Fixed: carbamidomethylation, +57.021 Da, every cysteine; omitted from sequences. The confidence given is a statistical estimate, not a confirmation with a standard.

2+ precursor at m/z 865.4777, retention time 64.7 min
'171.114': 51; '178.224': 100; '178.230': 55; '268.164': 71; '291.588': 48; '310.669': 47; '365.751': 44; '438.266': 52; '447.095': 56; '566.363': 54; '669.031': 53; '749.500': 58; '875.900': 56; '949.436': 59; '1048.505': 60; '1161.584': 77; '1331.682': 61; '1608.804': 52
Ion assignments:
mz,ion
949.436,y8
1048.505,y9
1161.584,y10
1331.682,y12
268.164,b3-18
Best hit: LTALAVLVNSPFEAER - highly likely, 90%
Chemical formula: C78H128N20O24
Theoretical neutral mass: 1728.9410 Da
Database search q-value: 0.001
Precursor neutral mass: 1728.941 Da
Order not shown by the fragments: L1-L4, A5-V6, N9-R16

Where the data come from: Digestion protease: trypsin. Spectra were acquired by HCD fragmentation; the instrument was Orbitrap Fusion Lumos.